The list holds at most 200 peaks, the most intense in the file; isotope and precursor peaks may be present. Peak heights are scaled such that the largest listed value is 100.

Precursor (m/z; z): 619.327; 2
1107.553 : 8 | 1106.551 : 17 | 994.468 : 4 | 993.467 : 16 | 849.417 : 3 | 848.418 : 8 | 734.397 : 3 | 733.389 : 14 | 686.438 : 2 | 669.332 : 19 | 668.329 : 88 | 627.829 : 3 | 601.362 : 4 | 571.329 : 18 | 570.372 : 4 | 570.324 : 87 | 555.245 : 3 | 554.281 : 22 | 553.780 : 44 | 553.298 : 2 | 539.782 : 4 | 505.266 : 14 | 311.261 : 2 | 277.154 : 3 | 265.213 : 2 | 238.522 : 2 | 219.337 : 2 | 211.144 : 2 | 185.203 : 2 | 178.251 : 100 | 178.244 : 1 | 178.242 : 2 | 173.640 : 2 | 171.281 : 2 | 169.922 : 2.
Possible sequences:
* YLLDYPNNLL, probability 99%
PTMs: none
Theoretical neutral mass: 1236.6390 Da
Share of listed intensity explained: 60%
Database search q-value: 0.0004
Protein: Ankyrin repeat domain-containing protein 17 (ANKRD17, O75179)
Position in protein: 715-724
Precursor neutral mass: 1236.639 Da
Order taken from the database: Y1-L2, P6-N8
Annotation:
668.329  b5
570.324  y5
669.332  b5 iso1
571.329  y5 iso1
1106.551  b9
993.467  b8
733.389  y6
505.266  b4
1107.553  b9 iso1
848.418  y7
994.468  b8 iso1
734.397  y6 iso1
277.154  b2
849.417  y7 iso1
553.298  y5-17

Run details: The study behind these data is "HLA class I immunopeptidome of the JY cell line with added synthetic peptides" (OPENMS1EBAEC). The sample analysed here came from Homo sapiens. Sample details: strain: JY cell line. Take into account that no protease digestion was applied to these peptides. Precursors were fragmented using CID.